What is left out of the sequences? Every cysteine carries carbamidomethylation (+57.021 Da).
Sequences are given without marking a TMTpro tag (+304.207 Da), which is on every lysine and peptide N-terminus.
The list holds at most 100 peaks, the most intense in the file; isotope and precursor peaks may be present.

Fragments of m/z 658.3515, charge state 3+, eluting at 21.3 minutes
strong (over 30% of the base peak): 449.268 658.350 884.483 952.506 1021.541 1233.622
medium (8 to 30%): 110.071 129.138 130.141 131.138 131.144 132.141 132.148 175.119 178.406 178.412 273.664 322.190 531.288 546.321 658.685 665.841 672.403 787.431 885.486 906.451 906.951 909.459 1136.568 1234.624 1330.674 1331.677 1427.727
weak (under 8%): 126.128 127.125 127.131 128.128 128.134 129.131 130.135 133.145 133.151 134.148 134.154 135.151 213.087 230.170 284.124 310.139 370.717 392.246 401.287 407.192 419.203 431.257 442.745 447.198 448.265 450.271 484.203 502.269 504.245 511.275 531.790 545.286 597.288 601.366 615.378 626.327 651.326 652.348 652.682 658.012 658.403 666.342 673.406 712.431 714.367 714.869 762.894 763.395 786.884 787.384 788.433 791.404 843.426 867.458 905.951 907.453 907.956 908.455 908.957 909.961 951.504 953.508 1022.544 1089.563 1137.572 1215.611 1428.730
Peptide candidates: {"SGPPPPDHPDAAEILR": "very strong, 99%"}
PTMs: only the fixed ones
Precursor error: -0.6 ppm
Intensity explained: 82%
Bond coverage: 14 of 15
Source protein: CAP-Gly domain-containing linker protein 2 (CLIP2, Q9UDT6)
Protein's organism: Homo sapiens
Stretches of unproven order: A12-E13
What each peak is: 175.119 = y1 | 401.287 = y3 | 601.366 = y5 | 672.403 = y6 | 787.431 = y7 | 884.483 = y8 | 442.745 = y8^2 | 1021.541 = y9 | 511.275 = y9^2 | 1136.568 = y10 | 1233.622 = y11 | 1330.674 = y12 | 665.841 = y12^2 | 1427.727 = y13 | 714.367 = y13^2 | 762.894 = y14^2 | 791.404 = y15^2 | 392.246 = b1 | 449.268 = b2 | 546.321 = b3 | 952.506 = b7 | 1089.563 = b8 | 545.286 = b8^2 | 651.326 = b10^2 | 786.884 = b13^2 | 843.426 = b14^2 | 867.458 = y8-NH3 | 502.269 = y9-H2O^2 | 1215.611 = y11-H2O | 431.257 = b2-H2O | 652.348 = p-H2O^3 | 658.350 = p^3 | 213.087 = internal PD | 284.124 = internal PDA | 310.139 = internal PPD | 407.192 = internal PPPD | 447.198 = internal PPDH | 484.203 = internal PDAAE | 504.245 = internal PPPPD | 597.288 = internal PDAAEI | 110.071 = imm(H) | 126.128 = tag reporter | 127.125 = tag reporter | 127.131 = tag reporter | 128.128 = tag reporter | 128.134 = tag reporter | 129.131 = tag reporter | 129.138 = tag reporter | 130.135 = tag reporter | 130.141 = tag reporter | 131.138 = tag reporter | 131.144 = tag reporter | 132.141 = tag reporter | 132.148 = tag reporter | 133.145 = tag reporter | 133.151 = tag reporter | 134.148 = tag reporter | 134.154 = tag reporter | 135.151 = tag reporter | 450.271 = b2+i | 652.682 = p-H2O^3+i | 658.685 = p^3+i | 666.342 = y12^2+i | 673.406 = y6+i | 714.869 = y13^2+i | 763.395 = y14^2+i | 787.384 = b13^2+i | 788.433 = y7+i | 885.486 = y8+i | 953.508 = b7+i | 1022.544 = y9+i | 1137.572 = y10+i | 1234.624 = y11+i | 1331.677 = y12+i | 1428.730 = y13+i

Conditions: The sample under study is from Homo sapiens. Sample conditions: strain: HCT116; material: cell lysate; extract: soluble fraction after 48-58 °C heat gradient; multiplexed treatments: water control, O-acetyl-ADP-ribose, ADP-ribose, nicotinamide, NAD, AMP (1 mM each). Protein cleavage by trypsin. Instrument used: Orbitrap Fusion Lumos. Fragmentation used: HCD.